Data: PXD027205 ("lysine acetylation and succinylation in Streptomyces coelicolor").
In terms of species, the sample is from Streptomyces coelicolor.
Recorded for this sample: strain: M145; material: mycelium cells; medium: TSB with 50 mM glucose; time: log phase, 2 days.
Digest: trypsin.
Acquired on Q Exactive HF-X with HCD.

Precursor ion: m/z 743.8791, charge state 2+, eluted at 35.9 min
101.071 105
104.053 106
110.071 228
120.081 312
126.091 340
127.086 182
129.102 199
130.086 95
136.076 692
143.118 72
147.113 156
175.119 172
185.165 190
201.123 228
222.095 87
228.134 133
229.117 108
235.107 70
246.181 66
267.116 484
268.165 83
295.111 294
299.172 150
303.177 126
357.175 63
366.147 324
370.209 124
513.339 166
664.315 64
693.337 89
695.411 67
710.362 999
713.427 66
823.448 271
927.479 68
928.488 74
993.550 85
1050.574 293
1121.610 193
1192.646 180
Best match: MYAAGK[Acetyl]IPGSFFR (99%)
Modifications: acetylation on K6
Bond coverage: 7 of 12
Protein: Polyribonucleotide nucleotidyltransferase (pnp, Q8CJQ6)
Taxon: Streptomyces coelicolor
Precursor neutral mass: 1485.744 Da
Order not shown by the fragments: M1-Y2, P8-F12
Fragment ions: [(175.12, "y(1)"), (710.36, "y(6)"), (823.45, "y(7)"), (993.55, "y(8)"), (1050.57, "y(9)"), (1121.61, "y(10)"), (1192.65, "y(11)"), (295.11, "b(2)"), (366.15, "b(3)"), (664.32, "b(6)"), (693.34, "y(6)-NH3"), (267.12, "a(2)"), (228.13, "internal-GK[Acetyl]"), (235.11, "internal-YA"), (268.17, "internal-IPG"), (299.17, "internal-AGK[Acetyl]"), (370.21, "internal-AAGK[Acetyl]"), (104.05, "imm. M"), (120.08, "imm. F"), (126.09, "imm. K(ac)-NH3"), (136.08, "imm. Y"), (143.12, "imm. K(ac)")]